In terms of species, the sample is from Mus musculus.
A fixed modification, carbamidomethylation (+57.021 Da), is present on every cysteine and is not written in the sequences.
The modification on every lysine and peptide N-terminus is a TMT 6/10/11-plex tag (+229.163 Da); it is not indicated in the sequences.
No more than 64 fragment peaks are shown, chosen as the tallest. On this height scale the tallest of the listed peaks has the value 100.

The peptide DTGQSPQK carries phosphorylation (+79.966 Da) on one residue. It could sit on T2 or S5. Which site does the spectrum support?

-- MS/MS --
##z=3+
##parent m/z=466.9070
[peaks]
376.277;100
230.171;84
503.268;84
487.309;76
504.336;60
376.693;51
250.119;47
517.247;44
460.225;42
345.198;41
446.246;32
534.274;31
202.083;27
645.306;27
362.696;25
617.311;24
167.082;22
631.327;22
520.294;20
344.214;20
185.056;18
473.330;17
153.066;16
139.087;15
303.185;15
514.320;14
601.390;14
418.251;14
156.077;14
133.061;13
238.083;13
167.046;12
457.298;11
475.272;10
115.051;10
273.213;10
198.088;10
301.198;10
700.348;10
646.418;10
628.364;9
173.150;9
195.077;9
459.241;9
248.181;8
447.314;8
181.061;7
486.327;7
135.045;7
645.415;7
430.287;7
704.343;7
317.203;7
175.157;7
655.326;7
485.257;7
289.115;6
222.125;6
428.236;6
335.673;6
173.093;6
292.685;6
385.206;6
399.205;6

The ion evidence from b2+ at 446.246, b3+ at 503.268 and b4+ at 631.327 matches a modified S5 and not a modification on T2. The modification resides on S5; written in full, DTGQS(ph)PQK.

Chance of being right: 0.99
Fragment ions:
whole tag	230.17
y3-NH3++	292.69
y3++	301.20
a1+	317.20
b1+	345.20
y1+	376.28
a2+	418.25
b2-H2O+	428.24
b2+	446.25
a3+	475.27
b3-H2O+	485.26
y2-H2O+	486.33
y2-NH3+	487.31
b3+	503.27
y2+	504.34
y3+	601.39
b4+	631.33
b5-H3PO4+	700.35